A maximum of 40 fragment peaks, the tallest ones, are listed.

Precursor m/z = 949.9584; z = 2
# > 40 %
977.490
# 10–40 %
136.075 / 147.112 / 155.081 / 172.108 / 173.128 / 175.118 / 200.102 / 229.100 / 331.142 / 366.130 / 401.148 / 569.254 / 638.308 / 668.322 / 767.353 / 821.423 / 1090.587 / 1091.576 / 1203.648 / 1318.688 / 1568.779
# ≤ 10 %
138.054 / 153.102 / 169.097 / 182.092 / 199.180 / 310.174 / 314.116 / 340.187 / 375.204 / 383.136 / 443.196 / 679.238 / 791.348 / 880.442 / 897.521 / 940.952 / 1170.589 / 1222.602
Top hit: QAMSYDLLPIENDVYK - 99%
Calculated monoisotopic mass: 1897.9132 Da | Mass error: -5.7 ppm | Intensity explained: 74% | Protein's organism: Mus musculus | Termini: one end was not made by the enzyme | Stretches of unproven order: Q1-A2, S4-Y5, N12-V14
Assigned peaks: y1 147.112, y2 310.174, y5 638.308, y6 767.353, y7 880.442, y8 977.490, y9 1090.587, y10 1203.648, y11 1318.688, y13 1568.779, b2 200.102, b3 331.142, b2-H2O 182.092, b3-NH3 314.116, b4-NH3 401.148, b6-NH3 679.238, b7-H2O 791.348, a2 172.108, precursor-H2O 2+ 940.952, int PIE 340.187, int SYD 366.130, int PIEND 569.254, int PIENDV 668.322, immonium Y 136.075

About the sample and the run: Sample source (organism): Mus musculus. Conditions of this sample: material: whole brain; genotype: wild type (Grb2 fl/fl control). Digested with trypsin. Fragmentation: HCD; instrument: Q Exactive Plus.